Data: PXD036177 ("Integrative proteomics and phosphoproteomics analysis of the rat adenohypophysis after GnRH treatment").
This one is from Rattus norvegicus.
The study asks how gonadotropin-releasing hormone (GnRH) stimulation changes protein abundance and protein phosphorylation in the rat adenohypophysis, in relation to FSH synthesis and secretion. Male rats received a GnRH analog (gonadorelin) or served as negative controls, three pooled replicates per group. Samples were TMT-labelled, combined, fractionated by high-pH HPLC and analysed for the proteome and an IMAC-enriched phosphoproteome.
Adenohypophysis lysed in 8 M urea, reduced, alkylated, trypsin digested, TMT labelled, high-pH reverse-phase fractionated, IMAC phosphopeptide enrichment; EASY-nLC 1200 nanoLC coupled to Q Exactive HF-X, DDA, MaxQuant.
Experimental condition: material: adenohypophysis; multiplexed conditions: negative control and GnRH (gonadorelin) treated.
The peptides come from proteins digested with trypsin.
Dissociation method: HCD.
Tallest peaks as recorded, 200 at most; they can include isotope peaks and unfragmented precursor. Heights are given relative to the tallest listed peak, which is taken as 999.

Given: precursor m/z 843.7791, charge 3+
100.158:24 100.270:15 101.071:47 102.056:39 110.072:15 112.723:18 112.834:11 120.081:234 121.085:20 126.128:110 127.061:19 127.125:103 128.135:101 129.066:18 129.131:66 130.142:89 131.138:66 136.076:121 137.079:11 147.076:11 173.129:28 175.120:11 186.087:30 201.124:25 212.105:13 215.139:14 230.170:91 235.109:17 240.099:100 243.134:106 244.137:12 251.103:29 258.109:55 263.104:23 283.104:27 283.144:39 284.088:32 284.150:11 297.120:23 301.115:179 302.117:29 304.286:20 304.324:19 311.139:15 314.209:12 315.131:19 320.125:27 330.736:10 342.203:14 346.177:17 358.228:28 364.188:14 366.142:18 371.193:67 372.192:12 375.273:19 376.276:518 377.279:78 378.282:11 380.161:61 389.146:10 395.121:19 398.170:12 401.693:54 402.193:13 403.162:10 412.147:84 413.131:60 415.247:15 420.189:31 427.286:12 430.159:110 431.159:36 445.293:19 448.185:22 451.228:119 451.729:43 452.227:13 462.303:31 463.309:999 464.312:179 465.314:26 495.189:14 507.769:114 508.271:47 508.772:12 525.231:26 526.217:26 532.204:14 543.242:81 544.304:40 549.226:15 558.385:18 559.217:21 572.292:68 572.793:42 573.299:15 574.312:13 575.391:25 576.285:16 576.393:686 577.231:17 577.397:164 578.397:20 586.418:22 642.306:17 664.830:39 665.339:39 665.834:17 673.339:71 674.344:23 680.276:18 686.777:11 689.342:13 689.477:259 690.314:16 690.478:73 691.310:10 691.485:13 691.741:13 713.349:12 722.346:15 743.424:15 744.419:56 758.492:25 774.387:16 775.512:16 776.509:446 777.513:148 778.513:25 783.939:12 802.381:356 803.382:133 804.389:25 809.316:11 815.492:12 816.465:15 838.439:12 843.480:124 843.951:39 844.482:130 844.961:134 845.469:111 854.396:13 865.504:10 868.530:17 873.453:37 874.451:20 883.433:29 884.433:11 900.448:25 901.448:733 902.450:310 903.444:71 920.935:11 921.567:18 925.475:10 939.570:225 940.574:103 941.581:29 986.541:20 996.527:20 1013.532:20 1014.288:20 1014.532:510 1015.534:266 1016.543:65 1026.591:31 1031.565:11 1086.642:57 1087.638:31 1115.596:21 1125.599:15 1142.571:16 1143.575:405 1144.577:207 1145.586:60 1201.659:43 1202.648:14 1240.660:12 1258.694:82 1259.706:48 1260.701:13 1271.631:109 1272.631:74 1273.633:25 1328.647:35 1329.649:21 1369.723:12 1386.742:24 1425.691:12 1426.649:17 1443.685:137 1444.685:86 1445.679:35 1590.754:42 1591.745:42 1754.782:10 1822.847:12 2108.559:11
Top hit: [+229.1629]-QGEEEVLEQGDFYSLLSK[+229.1629] (prob. 99%)
Modified residues: a TMT 6/10/11-plex tag on the N-terminus and a TMT 6/10/11-plex tag on K18
Monoisotopic mass: 2528.3052 Da
Precursor mass error: +4.1 ppm
Explained intensity: 80%
Bond coverage: 16 of 17
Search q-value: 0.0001
From protein: Peptidylglycine alpha-amidating monooxygenase (Pam, P14925)
Position in protein: 384-401
Observed mass: 2528.315 Da
Matched peaks: y2 (463.309) | b6 (901.448) | y3 (576.393) | y1 (376.276) | b7 (1014.532) | y5 (776.509) | b8 (1143.575) | b5 (802.381) | b6+i (902.450) | b7+i (1015.534) | y4 (689.477) | immonium F (120.081) | y6 (939.570) | b8+i (1144.577) | y2+i (464.312) | internal-QGD (301.115) | y3+i (577.397) | y5+i (777.513) | b11 (1443.685) | b5+i (803.382) | immonium Y (136.076) | tag reporter (126.128) | internal-EQGD (430.159) | b9 (1271.631) | internal-LE (243.134) | tag reporter (127.125) | y6+i (940.574) | tag reporter (128.135) | internal-EQ-18 (240.099) | whole tag (230.170) | tag reporter (130.142) | b11+i (1444.685) | y9 (1258.694) | y1+i (377.279) | b9+i (1272.631) | y4+i (690.478) | b4 (673.339) | internal-LEQ (371.193) | tag reporter (131.138) | tag reporter (129.131) | b7+2i (1016.543) | internal-FYS-18 (380.161) | b8+2i (1145.586) | y7 (1086.642) | internal-EQ (258.109) | y9+i (1259.706) | immonium Q (101.071) | y8 (1201.659) | b12 (1590.754) | b12+i (1591.745) | internal-FY-28 (283.144) | immonium E (102.056) | a6 (873.453) | internal-EQGD+i (431.159) | b11+2i (1445.679) | b10 (1328.647) | y7+i (1087.638) | internal-QG (186.087) | internal-YS (251.103) | b6-18 (883.433) | y6+2i (941.581) | internal-QGD+i (302.117) | b1 (358.228) | internal-SL-28 (173.129) | internal-GDF (320.125) | y2+2i (465.314) | b5+2i (804.389) | internal-SL (201.124) | b9+2i (1273.633) | y5+2i (778.513) | y5-18 (758.492) | y10 (1386.742) | b4+i (674.344) | internal-DF (263.104) | internal-EQG-18 (297.120) | internal-QGDF (448.185) | b10+i (1329.649) | a7 (986.541) | immonium F+i (121.085) | y3+2i (578.397) | b7-18 (996.527) | a6+i (874.451) | internal-EQG (315.131) | y2-18 (445.293) | y3-18 (558.385) | y6-18 (921.567) | b11-17 (1426.649) | internal-DF-28 (235.109) | internal-YSL-18 (346.177) | a5 (774.387) | b2 (415.247) | internal-FY (311.139) | internal-LE-28 (215.139) | internal-YSL (364.188) | internal-EVL (342.203) | y9+2i (1260.701) | y4+2i (691.485) | b14-18 (1822.847) | internal-FYS (398.170) | internal-LE+i (244.137) | y10-17 (1369.723) | internal-SLL (314.209) | b6-18+i (884.433) | immonium Y+i (137.079) | internal-FY-28+i (284.150) | y1+2i (378.282)